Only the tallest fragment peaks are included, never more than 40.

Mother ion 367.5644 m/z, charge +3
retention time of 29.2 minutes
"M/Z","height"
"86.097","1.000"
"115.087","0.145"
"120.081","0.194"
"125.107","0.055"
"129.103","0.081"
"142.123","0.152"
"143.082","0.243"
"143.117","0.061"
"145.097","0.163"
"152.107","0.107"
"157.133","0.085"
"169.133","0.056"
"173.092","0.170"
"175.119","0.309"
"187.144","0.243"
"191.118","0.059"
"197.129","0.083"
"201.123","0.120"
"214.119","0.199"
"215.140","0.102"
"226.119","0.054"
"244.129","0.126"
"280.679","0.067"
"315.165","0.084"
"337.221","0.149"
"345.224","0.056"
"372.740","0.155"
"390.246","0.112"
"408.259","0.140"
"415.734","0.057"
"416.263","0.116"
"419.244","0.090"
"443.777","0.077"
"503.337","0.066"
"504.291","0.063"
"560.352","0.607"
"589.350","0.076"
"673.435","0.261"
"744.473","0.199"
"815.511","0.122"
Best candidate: LTAAALGLSKR [high, 99%]
PTMs: none; Chemical formula: C48H89N15O14; Monoisotopic mass: 1099.6713 Da; Mass error: +0.0 ppm; Share of listed intensity explained: 78%; Neutral mass: 1099.671 Da; Stretches of unproven order: L1-T2, G7-L8, S9-K10
Peak annotations: 86.097 -> imm L/I, 560.352 -> y5, 175.119 -> y1, 673.435 -> y6, 143.082 -> int. AA, 187.144 -> a2, 744.473 -> y7, 214.119 -> int. AAA, 173.092 -> int. TA, 145.097 -> int. TA-CO, 372.740 -> y7²⁺, 337.221 -> y6²⁺, 115.087 -> int. AA-CO, 408.259 -> y8²⁺, 244.129 -> int. TAA, 815.511 -> y8, 201.123 -> int. LS, 390.246 -> y3, 215.140 -> b2, 315.165 -> int. TAAA, 197.129 -> b2-H2O, 443.777 -> y9²⁺, 280.679 -> y5²⁺, 226.119 -> int. TAA-H2O

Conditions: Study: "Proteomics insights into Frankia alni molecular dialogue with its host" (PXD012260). Sample source (organism): Frankia alni ACN14a. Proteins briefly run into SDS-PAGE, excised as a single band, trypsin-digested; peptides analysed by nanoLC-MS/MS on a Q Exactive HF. Sample details: strain: ACN14a. Protease used: trypsin.